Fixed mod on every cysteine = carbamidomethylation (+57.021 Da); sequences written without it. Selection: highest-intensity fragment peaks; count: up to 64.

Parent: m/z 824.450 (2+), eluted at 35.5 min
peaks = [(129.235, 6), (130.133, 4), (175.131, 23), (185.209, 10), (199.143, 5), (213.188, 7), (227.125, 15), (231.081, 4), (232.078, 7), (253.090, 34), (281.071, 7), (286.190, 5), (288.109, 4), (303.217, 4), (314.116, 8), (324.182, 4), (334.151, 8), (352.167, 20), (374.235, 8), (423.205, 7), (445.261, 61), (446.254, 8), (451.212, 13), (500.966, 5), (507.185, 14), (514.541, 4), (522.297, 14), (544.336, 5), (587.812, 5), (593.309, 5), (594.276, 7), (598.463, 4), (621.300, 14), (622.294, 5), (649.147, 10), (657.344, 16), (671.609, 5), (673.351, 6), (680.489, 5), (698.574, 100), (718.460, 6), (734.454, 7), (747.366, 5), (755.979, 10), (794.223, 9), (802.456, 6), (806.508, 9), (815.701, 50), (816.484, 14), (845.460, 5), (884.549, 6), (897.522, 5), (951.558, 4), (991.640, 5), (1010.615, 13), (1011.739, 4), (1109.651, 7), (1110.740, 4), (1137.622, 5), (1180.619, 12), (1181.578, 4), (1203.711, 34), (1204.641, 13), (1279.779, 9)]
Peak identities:
m/z 445.261: y5
m/z 657.344: y7 +PD
m/z 253.090: b2 +HD
m/z 352.167: b3 +V
m/z 451.212: b4 +V
m/z 673.351: b13^2+
m/z 1180.619: y12-17
m/z 334.151: b3-18
m/z 593.309: b11-18^2+
Peptide call: HDVVAVLTRPDAAAGR
Est. probability: 0.90
Competing matches: none close
Molecular formula: C70H118N24O22 | Theoretical neutral mass: 1646.8853 Da | Intensity explained: 24% | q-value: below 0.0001 | Organism: Mycolicibacterium smegmatis | Residues whose order the peaks leave open: H1-D2, A5-R9, P10-D11, A14-R16

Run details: The sample material stems from Mycolicibacterium smegmatis. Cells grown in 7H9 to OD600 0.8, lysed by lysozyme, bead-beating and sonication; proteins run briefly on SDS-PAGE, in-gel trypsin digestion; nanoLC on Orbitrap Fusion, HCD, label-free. Sample conditions: material: whole cells; medium: Middlebrook 7H9; time: mid-exponential phase (OD600 0.8); genotype: nagA deletion mutant. The sample was digested using trypsin. Data were collected on Orbitrap Fusion.